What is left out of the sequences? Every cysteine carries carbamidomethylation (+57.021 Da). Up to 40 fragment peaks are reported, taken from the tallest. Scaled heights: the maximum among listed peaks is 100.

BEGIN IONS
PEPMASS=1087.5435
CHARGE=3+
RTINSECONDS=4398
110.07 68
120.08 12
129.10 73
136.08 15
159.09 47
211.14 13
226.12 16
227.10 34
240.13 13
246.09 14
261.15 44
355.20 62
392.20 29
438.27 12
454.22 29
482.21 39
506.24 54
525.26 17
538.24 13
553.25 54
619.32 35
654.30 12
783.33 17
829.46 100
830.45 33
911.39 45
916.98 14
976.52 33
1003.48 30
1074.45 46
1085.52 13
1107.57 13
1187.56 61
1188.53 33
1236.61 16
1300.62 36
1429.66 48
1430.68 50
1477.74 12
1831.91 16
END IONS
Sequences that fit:
1) TGWHATEQYLIEPEKIQEMFPLLNMNK, probability 0.99
Calculated mass: 3259.6046 Da | Intensity explained: 84% | Backbone bonds with an ion: 18 of 26 | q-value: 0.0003 | Source protein: Dimethylglycine dehydrogenase, mitochondrial (DMGDH, Q9UI17) | Precursor neutral mass: 3259.609 Da | Order taken from the database: T1-H4, P13-K15, I16-Q17, P21-L22, N26-K27
Ions assigned:
m/z 261.15: y2
m/z 392.20: y3
m/z 506.24: y4
m/z 619.32: y5
m/z 829.46: y7
m/z 976.52: y8
m/z 1107.57: y9
m/z 1236.61: y10
m/z 1477.74: y12
m/z 1831.91: y15
m/z 482.21: b4
m/z 553.25: b5
m/z 654.30: b6
m/z 783.33: b7
m/z 911.39: b8
m/z 1074.45: b9
m/z 1187.56: b10
m/z 1300.62: b11
m/z 1429.66: b12
m/z 129.10: y1-18
m/z 454.22: a4
m/z 525.26: a5
m/z 211.14: internal-PL
m/z 227.10: internal-EP
m/z 246.09: internal-NM
m/z 355.20: internal-PEK
m/z 438.27: internal-PLLN
m/z 110.07: H immonium
m/z 120.08: F immonium
m/z 136.08: Y immonium
m/z 159.09: W immonium

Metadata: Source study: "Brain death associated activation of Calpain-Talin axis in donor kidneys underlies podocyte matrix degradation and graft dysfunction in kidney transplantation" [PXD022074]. Origin (species): Homo sapiens. The sample: run type: fraction series; material: kidney cortex biopsy, pooled; fraction: gel slice 08. Cleaved with trypsin. For these measurements the instrument was Q Exactive HF.